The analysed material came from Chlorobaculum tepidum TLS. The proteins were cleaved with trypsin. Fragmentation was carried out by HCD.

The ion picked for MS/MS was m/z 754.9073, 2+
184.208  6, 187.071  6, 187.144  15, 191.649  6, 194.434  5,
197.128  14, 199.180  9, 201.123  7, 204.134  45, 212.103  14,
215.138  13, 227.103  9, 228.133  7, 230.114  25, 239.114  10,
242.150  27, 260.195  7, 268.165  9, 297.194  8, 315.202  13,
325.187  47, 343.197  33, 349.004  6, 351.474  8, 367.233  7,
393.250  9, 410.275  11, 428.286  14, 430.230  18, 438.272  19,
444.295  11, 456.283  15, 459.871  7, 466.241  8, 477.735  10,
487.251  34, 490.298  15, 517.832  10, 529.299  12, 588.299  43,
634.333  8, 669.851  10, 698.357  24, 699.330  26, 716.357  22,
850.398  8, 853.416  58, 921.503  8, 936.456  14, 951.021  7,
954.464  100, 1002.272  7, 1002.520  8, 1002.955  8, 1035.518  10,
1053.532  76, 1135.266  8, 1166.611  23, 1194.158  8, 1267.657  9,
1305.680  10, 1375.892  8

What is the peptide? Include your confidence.
1. LGATLVTHQTGPEGK, probability 0.99

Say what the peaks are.
204.13,y2
430.23,y4
487.25,y5
588.30,y6
716.36,y7
853.42,y8
954.46,y9
477.74,y9++
1053.53,y10
1166.61,y11
1267.66,y12
634.33,y12++
669.85,y13++
242.15,b3
343.20,b4
456.28,b5
1305.68,b13
699.33,y7-NH3
936.46,y9-H2O
1035.52,y10-H2O
325.19,b4-H2O
438.27,b5-H2O
315.20,a4
428.29,a5
187.07,internal EG
187.14,internal TL-CO
197.13,internal TL-H2O
201.12,internal VT
212.10,internal QT-H2O
215.14,internal TL
227.10,internal PE
230.11,internal QT
239.11,internal TH
466.24,internal VTHQ

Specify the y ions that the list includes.
y2, y4, y5, y6, y7, y8, y9, y10, y11, y12 and y13.

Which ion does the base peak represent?
That peak, m/z 954.464, is y9: the last 9 residues (THQTGPEGK), charge 1+.